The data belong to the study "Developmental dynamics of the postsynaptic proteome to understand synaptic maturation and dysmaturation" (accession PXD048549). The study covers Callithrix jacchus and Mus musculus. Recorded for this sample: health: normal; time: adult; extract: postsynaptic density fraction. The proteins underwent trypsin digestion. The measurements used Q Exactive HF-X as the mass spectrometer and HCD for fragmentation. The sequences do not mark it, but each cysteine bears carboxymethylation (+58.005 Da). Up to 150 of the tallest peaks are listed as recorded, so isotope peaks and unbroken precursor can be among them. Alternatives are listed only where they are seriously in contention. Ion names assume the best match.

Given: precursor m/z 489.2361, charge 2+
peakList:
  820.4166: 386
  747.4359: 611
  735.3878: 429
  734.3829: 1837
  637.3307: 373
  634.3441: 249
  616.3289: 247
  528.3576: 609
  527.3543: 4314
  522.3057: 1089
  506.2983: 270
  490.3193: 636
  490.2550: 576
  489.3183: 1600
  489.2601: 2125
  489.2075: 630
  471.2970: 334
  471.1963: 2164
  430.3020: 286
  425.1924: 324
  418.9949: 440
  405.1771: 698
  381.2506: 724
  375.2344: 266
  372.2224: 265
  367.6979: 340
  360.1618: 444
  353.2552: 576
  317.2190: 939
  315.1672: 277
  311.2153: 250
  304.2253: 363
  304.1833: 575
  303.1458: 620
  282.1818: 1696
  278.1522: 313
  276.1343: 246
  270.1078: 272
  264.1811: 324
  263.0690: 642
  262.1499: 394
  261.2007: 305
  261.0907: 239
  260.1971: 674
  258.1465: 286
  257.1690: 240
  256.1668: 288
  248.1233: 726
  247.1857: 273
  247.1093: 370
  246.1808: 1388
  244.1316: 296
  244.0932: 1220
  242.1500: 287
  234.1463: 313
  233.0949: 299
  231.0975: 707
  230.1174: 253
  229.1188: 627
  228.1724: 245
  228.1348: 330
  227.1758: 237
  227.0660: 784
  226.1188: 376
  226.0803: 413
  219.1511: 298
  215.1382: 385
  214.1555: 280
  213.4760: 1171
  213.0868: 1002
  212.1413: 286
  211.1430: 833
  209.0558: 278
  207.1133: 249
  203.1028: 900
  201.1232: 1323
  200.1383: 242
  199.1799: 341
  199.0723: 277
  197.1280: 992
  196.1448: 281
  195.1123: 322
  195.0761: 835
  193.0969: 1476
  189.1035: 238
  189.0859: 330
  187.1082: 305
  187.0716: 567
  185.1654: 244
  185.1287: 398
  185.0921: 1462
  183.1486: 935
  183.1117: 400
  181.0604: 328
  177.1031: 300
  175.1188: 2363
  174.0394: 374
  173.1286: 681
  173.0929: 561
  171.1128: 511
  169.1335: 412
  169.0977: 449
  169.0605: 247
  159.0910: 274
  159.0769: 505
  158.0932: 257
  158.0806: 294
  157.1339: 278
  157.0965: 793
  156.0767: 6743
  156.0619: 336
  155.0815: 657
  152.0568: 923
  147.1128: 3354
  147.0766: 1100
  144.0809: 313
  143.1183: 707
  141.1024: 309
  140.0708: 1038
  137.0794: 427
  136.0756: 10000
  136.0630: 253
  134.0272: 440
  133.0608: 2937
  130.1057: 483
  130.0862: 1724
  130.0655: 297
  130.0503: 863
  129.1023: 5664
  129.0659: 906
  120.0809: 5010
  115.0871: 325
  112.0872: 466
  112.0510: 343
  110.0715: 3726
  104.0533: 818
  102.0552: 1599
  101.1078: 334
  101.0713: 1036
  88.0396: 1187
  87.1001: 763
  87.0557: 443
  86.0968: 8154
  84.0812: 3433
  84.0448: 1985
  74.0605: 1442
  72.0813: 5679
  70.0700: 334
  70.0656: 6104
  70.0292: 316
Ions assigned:
* 175.12 = y1
* 262.15 = y2
* 375.23 = y3
* 522.31 = y4
* 637.33 = y5
* 734.38 = y6
* 367.70 = y6^2
* 244.09 = b2
* 158.09 = y1-NH3
* 226.08 = b2-H2O
* 227.07 = b2-NH3
* 88.04 = a1
* 70.07 = imm(P)
* 84.04 = imm(Q-NH3)
* 86.10 = imm(L/I)
* 101.07 = imm(Q)
* 112.09 = imm(R-NH3)
* 120.08 = imm(F)
* 87.10 = imm(L/I) isotope
* 735.39 = y6 isotope
Suggested sequence: DQPDFISR
Chance of being right: 95%
Chemical formula: C42H64N12O15; Calculated monoisotopic mass: 976.4614 Da; Error: -3.8 ppm; Intensity explained: 23%; Bonds covered: 6 of 7; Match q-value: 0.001; Species: Callithrix jacchus; Precursor neutral mass: 976.458 Da; Residues whose order the peaks leave open: D1-Q2